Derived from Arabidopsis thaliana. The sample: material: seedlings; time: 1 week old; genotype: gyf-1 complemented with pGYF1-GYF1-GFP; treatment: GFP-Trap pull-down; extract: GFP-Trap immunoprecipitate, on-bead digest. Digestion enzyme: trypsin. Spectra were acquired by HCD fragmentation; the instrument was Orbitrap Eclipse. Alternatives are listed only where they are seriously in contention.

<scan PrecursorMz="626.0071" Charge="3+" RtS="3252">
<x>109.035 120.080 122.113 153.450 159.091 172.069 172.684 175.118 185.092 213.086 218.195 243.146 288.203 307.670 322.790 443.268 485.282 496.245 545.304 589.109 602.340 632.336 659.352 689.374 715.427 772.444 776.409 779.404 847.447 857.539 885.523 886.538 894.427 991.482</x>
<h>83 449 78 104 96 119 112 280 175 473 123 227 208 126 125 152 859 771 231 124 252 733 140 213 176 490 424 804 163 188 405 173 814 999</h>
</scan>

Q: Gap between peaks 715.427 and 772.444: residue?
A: Difference 57.017, in line with glycine (G) (residue mass 57.021).

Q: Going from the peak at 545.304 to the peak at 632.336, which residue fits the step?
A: The residue matching the gap of 87.032 is serine (S), residue mass 87.032.

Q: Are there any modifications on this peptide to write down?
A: None to report.

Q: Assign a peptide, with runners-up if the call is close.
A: ILHHTIGLPDFSQELR
Assignment confidence: secure, 99%

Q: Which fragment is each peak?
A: 120.080 is imm. F | 175.118 is y1+ | 185.092 is int PD-CO | 213.086 is int PD | 288.203 is y2+ | 443.268 is b8++ | 496.245 is y8++ | 545.304 is y4+ | 602.340 is b5+ | 632.336 is y5+ | 715.427 is b6+ | 772.444 is b7+ | 779.404 is y6+ | 857.539 is a8+ | 885.523 is b8+ | 894.427 is y7+ | 991.482 is y8+

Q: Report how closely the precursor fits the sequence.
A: The theoretical m/z is 626.0074, which gives an error of -0.4 ppm.